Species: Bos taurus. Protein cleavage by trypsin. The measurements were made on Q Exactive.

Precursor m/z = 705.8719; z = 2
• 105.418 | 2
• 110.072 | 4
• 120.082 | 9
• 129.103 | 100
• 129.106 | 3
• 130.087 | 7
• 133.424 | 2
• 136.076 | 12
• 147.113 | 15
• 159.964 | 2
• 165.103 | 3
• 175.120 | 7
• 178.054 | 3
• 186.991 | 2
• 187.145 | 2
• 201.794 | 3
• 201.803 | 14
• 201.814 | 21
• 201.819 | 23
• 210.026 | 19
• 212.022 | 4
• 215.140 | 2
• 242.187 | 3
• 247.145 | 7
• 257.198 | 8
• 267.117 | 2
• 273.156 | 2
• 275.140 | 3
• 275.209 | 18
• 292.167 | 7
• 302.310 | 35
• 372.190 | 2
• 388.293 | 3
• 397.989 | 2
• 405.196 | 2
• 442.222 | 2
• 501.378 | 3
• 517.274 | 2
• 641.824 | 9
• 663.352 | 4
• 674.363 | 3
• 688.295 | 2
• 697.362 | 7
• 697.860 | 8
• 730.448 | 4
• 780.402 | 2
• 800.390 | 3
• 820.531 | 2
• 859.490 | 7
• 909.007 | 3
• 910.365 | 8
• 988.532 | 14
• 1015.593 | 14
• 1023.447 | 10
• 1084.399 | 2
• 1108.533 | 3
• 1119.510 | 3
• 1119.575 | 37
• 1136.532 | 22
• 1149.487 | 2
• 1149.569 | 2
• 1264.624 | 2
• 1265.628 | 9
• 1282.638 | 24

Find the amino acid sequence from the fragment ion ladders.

The precursor sits at m/z 705.8719 with charge 2+, so the neutral mass is 1409.729 Da.

y ladder, starting at 19.018 for water plus a proton, read from the C-terminus:
y1 147.113: +128.095 = K
y2 275.209: +128.096 = K
y3 388.293: +113.084 = L/I
y4 501.378: +113.085 = L/I
y6 730.448: +229.070 = possibly D + N (order not shown)
y7 859.490: +129.042 = E
y8 988.532: +129.042 = E
y9 1119.575: +131.043 = M
y10 1282.638: +163.063 = Y
The gap from the last y ion to the whole peptide (MH+) is 128.10, which corresponds to K

Starting from a proton (1.007), the b series reads from the N-terminus:
b2 292.167: +291.160 = possibly K + Y (order not shown)
b(n) 910.365: +618.198 = residues left unassigned
b(n) 1023.447: +113.082 = L/I
b(n) 1136.532: +113.085 = L/I
b(n) 1264.624: +128.092 = K
How far from the last b ion to MH+ minus water? 128.10 = K

So far the sequence reads KYMEE[gap 229.070]LLKK, with masses in place of the unread parts. I and L are not distinguished.

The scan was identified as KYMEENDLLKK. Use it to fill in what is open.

Gap 229.070 -> ND (229.070)
The peptide's calculated mass is 1409.722 Da.

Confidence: 0.99
Assignments: 129.103 y1-H2O | 1119.575 y9 | 1282.638 y10 | 1136.532 b9 | 275.209 y2 | 147.113 y1 | 988.532 y8 | 136.076 imm(Y) | 1023.447 b8 | 641.824 y10(2+) | 697.860 p-NH3(2+) isotope | 910.365 b7 | 257.198 y2-H2O | 859.490 y7 | 130.087 y1-NH3 | 292.167 b2 | 697.362 p-NH3(2+) | 730.448 y6 | 275.140 b2-NH3 | 1119.510 b9-NH3 | 1108.533 a9 | 242.187 int LK | 388.293 y3 | 501.378 y4 | 1264.624 b10 | 405.196 b3-H2O